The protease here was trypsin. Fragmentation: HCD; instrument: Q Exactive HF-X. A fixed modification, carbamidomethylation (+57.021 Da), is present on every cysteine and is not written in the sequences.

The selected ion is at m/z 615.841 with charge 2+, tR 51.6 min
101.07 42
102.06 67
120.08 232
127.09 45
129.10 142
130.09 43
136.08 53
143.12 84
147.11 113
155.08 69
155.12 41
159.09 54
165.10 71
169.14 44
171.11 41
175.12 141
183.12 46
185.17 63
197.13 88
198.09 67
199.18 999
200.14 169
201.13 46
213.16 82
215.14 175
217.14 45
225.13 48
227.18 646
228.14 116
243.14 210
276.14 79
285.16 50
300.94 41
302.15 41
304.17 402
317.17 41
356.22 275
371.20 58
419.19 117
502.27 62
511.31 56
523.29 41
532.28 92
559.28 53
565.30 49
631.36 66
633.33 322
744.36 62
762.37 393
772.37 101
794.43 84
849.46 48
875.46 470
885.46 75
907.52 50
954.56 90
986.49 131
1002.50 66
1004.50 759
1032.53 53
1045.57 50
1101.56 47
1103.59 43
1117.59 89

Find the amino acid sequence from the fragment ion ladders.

The 2+ precursor ion, m/z 615.841, has neutral mass 1229.667 Da.

Beginning at water plus a proton (19.018), read the y ions from the C-terminus:
y1 175.12: +156.10 = R
y2 304.17: +129.05 = E
y3 419.19: +115.02 = D
y4 532.28: +113.09 = L/I
y5 633.33: +101.05 = T
y6 762.37: +129.04 = E
y7 875.46: +113.09 = L/I
y8 1004.50: +129.04 = E
y9 1117.59: +113.09 = L/I
Interval from the last y ion to the full peptide (MH+): 113.08 = L/I

For the b series, read from the N-terminus and start from a proton (1.007):
b2 227.18: +226.17 = tentatively L/I + L/I
b3 356.22: +129.04 = E

The spectrum matches LLELETLDER, whose calculated mass is 1229.650 Da. The ladders do not distinguish L from I.

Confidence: firm
Ions assigned:
a2 199.18
y8 1004.50
b2 227.18
y7 875.46
y2 304.17
y6 762.37
y5 633.33
b3 356.22
internal LE 243.14
internal TL 215.14
y1 175.12
y8-H2O 986.49
y3 419.19
y4 532.28
y9 1117.59
internal TL-H2O 197.13
imm. E 102.06
y6-H2O 744.36
internal LE-H2O 225.13
y5++ 317.17